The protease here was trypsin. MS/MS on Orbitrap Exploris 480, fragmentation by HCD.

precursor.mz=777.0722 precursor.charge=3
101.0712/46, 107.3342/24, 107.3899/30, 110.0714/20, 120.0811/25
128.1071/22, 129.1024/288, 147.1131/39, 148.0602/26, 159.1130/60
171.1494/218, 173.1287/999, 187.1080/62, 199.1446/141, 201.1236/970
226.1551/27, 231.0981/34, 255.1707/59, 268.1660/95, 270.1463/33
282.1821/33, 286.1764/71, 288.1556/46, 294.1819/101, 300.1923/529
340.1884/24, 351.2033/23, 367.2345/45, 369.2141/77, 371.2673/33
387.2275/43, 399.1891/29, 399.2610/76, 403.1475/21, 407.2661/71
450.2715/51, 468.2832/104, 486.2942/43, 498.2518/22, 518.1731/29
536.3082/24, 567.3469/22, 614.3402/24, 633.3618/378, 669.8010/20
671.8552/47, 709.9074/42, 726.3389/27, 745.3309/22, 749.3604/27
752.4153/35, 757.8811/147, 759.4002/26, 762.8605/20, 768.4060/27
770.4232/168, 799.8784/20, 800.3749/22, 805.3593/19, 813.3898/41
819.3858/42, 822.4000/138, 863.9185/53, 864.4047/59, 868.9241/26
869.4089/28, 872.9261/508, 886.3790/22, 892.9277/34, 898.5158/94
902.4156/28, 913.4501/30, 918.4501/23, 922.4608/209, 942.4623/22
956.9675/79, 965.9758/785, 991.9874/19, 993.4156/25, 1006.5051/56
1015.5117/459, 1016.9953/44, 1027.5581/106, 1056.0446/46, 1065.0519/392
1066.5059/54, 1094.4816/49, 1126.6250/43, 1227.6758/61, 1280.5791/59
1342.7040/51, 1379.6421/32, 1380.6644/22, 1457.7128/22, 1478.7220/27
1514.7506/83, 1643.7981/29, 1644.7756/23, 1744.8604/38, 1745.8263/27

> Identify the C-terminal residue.
Lysine, i.e. K.

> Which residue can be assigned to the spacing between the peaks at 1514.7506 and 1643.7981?
Gap 129.0475: glutamate (E), residue mass 129.0426.

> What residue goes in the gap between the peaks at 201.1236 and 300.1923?
They sit 99.0687 apart, and that matches valine (V) (residue mass 99.0684).

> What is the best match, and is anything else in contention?
TVVVSVTEGDDTVEKHPEIFK - 99%

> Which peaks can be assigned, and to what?
147.1131: y1
294.1819: y2
407.2661: y3
536.3082: y4
633.3618: y5
770.4232: y6
898.5158: y7
1027.5581: y8
1126.6250: y9
1227.6758: y10
614.3402: y10++
1342.7040: y11
671.8552: y11++
1514.7506: y13
757.8811: y13++
1643.7981: y14
822.4000: y14++
872.9261: y15++
922.4608: y16++
965.9758: y17++
1015.5117: y18++
1065.0519: y19++
201.1236: b2
300.1923: b3
399.2610: b4
486.2942: b5
129.1024: y1-H2O
752.4153: y6-H2O
749.3604: y13-NH3++
813.3898: y14-H2O++
863.9185: y15-H2O++
864.4047: y15-NH3++
913.4501: y16-H2O++
956.9675: y17-H2O++
1006.5051: y18-H2O++
1056.0446: y19-H2O++
282.1821: b3-H2O
468.2832: b5-H2O
567.3469: b6-H2O
173.1287: a2
371.2673: a4
159.1130: internal VS-CO
171.1494: internal VV-CO
187.1080: internal VS
199.1446: internal VV
231.0981: internal TE
268.1660: internal VVS-H2O
270.1463: internal SVT-H2O
286.1764: internal VVS
288.1556: internal SVT
340.1884: internal PEI
387.2275: internal VSVT
403.1475: internal TEGD
110.0714: imm. H
120.0811: imm. F

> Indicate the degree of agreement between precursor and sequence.
The expected m/z is 777.0689, making the error +4.2 ppm.

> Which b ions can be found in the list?
b2, b3, b4 and b5.

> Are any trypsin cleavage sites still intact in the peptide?
Yes, 1; the enzyme did not cut after K15.